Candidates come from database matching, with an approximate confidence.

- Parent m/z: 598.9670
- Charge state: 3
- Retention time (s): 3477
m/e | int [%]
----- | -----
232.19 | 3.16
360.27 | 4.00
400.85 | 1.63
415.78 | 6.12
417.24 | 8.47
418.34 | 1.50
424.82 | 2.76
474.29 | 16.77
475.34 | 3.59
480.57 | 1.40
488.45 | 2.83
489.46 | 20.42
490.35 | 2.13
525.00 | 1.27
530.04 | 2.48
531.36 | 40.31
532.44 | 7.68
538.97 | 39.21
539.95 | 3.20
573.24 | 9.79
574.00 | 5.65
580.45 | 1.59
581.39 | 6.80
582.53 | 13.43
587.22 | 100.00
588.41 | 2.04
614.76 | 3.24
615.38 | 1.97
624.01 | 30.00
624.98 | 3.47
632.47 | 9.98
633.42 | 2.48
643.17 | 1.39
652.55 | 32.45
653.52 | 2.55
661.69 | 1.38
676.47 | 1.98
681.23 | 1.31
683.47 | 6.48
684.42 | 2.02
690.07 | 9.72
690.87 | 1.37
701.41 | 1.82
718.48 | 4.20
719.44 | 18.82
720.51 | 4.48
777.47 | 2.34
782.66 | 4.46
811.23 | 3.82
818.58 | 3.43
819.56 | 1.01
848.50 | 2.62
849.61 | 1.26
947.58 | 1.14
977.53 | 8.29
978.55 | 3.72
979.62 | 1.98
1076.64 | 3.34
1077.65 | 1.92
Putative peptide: (+229.16)-M(+15.99)LGETAEVSTGGGQGR
Est. probability: 99%
Theoretical neutral mass: 1793.8781 Da
Bond coverage: 11 of 15
Observed mass: 1793.879 Da
Stretches of unproven order: M1-L2, G3-T5, G15-R16
Matched peaks: 232.19 [y2]; 417.24 [y4]; 418.34 [y4 isotope]; 474.29 [y5]; 475.34 [y5 isotope]; 489.46 [b7^2]; 490.35 [b2]; 531.36 [y6]; 532.44 [y6 isotope]; 538.97 [b8^2]; 573.24 [b9-H2O^2]; 582.53 [b9^2]; 624.01 [b10-H2O^2]; 632.47 [y7]; 633.42 [y7 isotope]; 652.55 [b11-H2O^2]; 690.07 [b12^2]; 718.48 [b13^2]; 719.44 [y8]; 720.51 [y8 isotope]; 777.47 [b5]; 782.66 [b14^2]; 818.58 [y9]; 819.56 [y9 isotope]; 848.50 [b6]; 849.61 [b6 isotope]; 977.53 [b7]; 978.55 [b7 isotope]; 1076.64 [b8]; 1077.65 [b8 isotope]

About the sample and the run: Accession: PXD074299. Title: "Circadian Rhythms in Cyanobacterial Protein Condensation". Organism of origin: Synechococcus elongatus PCC 7942 = FACHB-805. Pellet and supernatant proteins chloroform-methanol extracted, trypsin digested, TMT labelled and fractionated; nano C18 Reprosil column, 180 min ACN gradient, Orbitrap Fusion Lumos DDA top20 HCD. Digestion enzyme: trypsin. Tandem mass spectra were obtained on Orbitrap Fusion Lumos by means of CID fragmentation. Low-resolution MS/MS; allow 0.5 m/z on fragment masses.